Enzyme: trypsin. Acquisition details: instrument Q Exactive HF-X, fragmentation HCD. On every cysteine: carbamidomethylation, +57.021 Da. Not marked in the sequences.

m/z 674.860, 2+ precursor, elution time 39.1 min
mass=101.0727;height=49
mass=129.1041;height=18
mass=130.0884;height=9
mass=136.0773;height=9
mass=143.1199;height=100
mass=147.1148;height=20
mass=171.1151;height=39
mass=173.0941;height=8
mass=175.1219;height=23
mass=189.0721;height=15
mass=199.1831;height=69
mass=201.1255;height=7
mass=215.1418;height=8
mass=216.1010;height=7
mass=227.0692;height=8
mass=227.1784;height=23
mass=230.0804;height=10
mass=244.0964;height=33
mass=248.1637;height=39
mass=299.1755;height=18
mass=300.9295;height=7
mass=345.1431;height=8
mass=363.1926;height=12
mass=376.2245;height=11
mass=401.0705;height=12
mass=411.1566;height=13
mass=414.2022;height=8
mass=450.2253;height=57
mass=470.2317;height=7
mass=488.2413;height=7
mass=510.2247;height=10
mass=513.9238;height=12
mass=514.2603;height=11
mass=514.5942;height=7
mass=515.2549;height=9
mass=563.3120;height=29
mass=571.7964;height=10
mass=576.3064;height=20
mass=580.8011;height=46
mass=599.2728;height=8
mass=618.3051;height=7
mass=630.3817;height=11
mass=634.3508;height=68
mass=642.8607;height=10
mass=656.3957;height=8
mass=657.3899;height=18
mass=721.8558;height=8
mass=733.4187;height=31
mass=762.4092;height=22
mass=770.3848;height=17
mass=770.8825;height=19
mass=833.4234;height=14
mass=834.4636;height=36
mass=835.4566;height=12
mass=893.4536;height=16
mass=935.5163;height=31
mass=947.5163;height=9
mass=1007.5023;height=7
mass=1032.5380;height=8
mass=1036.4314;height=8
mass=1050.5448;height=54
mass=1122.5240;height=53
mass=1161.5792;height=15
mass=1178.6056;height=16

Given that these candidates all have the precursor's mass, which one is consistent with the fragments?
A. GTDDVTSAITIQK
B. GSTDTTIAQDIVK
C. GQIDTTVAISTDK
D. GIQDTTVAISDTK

Answer: D
For the b and y ions, the match counts are 1 for A, 1 for B, 12 for C and 15 for D.

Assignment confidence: high, 99%
Interpreted peaks: 101.0727 immonium Q, 129.1041 y(1)-H2O, 130.0884 y(1)-NH3, 143.1199 a(2), 147.1148 y(1), 171.1151 b(2), 201.1255 int TV, 216.1010 int QD-CO, 244.0964 int QD, 248.1637 y(2), 299.1755 b(3), 345.1431 int QDT, 363.1926 y(3), 414.2022 b(4), 450.2253 y(4), 515.2549 b(5), 563.3120 y(5), 580.8011 y(11)-H2O++, 599.2728 b(6)-NH3, 634.3508 y(6), 733.4187 y(7), 834.4636 y(8), 935.5163 y(9), 1032.5380 y(10)-H2O, 1050.5448 y(10), 1161.5792 y(11)-NH3, 1178.6056 y(11)